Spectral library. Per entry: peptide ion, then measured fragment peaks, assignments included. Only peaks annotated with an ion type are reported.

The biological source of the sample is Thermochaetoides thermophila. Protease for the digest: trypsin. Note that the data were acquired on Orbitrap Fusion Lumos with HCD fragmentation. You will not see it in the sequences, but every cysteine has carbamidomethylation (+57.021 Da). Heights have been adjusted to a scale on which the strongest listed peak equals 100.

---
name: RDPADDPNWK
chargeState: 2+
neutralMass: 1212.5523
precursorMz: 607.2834
peaks:
  212.102: 8  # internal PN
  255.108: 2  # b2-NH3+
  272.135: 18  # b2+
  315.181: 1  # y2-H2O+
  316.165: 2  # y2-NH3+
  333.192: 18  # y2+
  384.169: 2  # b7++
  398.182: 5  # internal PNW
  430.208: 2  # y3-NH3+
  440.225: 1  # b4+
  447.234: 4  # y3+
  526.277: 2  # y4-H2O+
  527.261: 5  # y4-NH3+
  534.233: 1  # b9++
  538.226: 2  # b5-NH3+
  544.287: 68  # y4+
  555.252: 17  # b5+
  598.770: 6  # precursor-NH3++
  652.269: 2  # b6-H2O+
  653.252: 5  # b6-NH3+
  659.315: 6  # y5+
  670.279: 100  # b6+
  767.332: 2  # b7+
  853.378: 3  # a8+
  864.347: 2  # b8-NH3+
  881.374: 32  # b8+
  942.431: 9  # y8+
  1039.458: 5  # a9+
  1067.453: 6  # b9+
Confidence: 99%

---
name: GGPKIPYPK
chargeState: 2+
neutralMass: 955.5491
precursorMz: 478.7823
peaks:
  226.155: 56  # y2-H2O+
  244.165: 100  # y2+
  340.198: 13  # b4+
  407.229: 6  # y3+
  421.760: 13  # y7++
  425.286: 12  # a5+
  435.271: 11  # b5-H2O+
  453.282: 45  # b5+
  504.280: 16  # y4+
  550.334: 7  # b6+
  617.364: 15  # y5+
  685.403: 11  # a7+
  695.387: 12  # b7-H2O+
  713.397: 51  # b7+
  745.461: 5  # y6+
Confidence: 99%

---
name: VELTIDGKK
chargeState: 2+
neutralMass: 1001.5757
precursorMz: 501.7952
peaks:
  186.124: 5  # internal GK
  187.144: 3  # internal LT-CO
  197.129: 1  # internal LT-H2O
  201.123: 72  # a2+
  215.139: 10  # internal LT
  229.118: 74  # b2+
  243.134: 2  # internal EL
  275.208: 3  # y2+
  301.151: 5  # internal DGK
  326.171: 3  # internal ELT-H2O
  330.166: 2  # internal TID
  331.198: 1  # y6++
  332.229: 19  # y3+
  342.202: 5  # b3+
  344.181: 2  # internal ELT
  387.740: 7  # y7++
  414.235: 2  # internal IDGK
  425.240: 4  # b4-H2O+
  443.254: 16  # b4+
  447.256: 15  # y4+
  452.261: 6  # y8++
  492.789: 3  # precursor-H2O++
  560.340: 16  # y5+
  643.378: 3  # y6-H2O+
  661.388: 52  # y6+
  756.460: 9  # y7-H2O+
  774.471: 100  # y7+
  885.503: 10  # y8-H2O+
  903.513: 37  # y8+
Confidence: 99%